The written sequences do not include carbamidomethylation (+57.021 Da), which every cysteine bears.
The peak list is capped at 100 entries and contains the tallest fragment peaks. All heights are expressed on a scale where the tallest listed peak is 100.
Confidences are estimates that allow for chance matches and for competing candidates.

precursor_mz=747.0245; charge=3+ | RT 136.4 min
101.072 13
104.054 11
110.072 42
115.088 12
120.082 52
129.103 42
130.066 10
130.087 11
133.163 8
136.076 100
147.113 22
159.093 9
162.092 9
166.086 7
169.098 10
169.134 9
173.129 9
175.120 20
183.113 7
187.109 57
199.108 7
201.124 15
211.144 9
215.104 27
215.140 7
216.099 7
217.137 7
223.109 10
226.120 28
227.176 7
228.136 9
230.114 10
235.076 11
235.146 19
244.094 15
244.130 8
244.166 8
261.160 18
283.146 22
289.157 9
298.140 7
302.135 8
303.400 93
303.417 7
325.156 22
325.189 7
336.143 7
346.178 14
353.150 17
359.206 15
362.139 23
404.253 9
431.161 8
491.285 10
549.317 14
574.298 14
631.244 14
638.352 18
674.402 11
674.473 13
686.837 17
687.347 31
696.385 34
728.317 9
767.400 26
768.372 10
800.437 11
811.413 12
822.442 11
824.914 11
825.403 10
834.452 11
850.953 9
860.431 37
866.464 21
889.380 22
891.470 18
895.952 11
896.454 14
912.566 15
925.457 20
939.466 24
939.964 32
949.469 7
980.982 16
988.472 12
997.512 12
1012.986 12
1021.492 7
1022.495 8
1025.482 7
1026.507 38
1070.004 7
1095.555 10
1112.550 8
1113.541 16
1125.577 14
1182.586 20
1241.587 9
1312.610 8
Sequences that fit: no reliable match
Measured neutral mass: 2238.052 Da

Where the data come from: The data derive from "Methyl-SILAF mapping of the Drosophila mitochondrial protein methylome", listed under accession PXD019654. Organism(s): Drosophila melanogaster. Proteolytic enzyme: trypsin. Ions fragmented via HCD.